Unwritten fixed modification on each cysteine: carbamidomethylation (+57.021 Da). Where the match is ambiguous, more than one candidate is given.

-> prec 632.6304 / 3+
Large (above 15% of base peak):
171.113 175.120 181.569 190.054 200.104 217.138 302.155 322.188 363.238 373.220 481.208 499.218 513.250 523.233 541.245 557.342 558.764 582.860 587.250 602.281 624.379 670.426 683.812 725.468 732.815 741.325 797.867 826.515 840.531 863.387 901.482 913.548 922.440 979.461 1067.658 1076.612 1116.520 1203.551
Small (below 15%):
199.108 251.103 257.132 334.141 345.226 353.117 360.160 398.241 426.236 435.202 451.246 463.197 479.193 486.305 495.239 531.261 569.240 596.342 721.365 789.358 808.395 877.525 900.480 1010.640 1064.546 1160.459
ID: GLMIDYSHGNSNK(ac)DFR - 0.99
Mods: acetylation on K13 | Chemical formula: C81H122N24O27S | Monoisotopic mass: 1894.8632 Da | Precursor error: +3.3 ppm | Explained intensity: 35% | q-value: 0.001 | Protein match: Phospho-2-dehydro-3-deoxyheptonate aldolase, tyrosine-inhibited (ARO4, P32449) | Position in protein: 275-290 | Neutral mass: 1894.869 Da | Termini: one end was not made by the enzyme | Order taken from the database: G1-L2, N12-D14
Peak identities: y8 = 979.461 | y12 2+ = 741.325 | y2 = 322.188 | y13 2+ = 797.867 | y14 2+ = 863.387 | y9 2+ = 558.764 | y9 = 1116.520 | y1 = 175.120 | y10 2+ = 602.281 | y11 2+ = 683.812 | y12-NH3 2+ = 732.815 | b2 = 171.113 | y7 = 922.440 | y10 = 1203.551 | b3 = 302.155 | int. MID = 360.160 | y6 = 808.395 | y13-NH3 2+ = 789.358 | y5 = 721.365

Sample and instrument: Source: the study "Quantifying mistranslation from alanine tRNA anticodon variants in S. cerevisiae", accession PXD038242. The sample under study is from Saccharomyces cerevisiae. The sample: material: cells; medium: medium lacking leucine and uracil. Proteolysis was carried out with trypsin. These are HCD spectra acquired on Orbitrap Eclipse.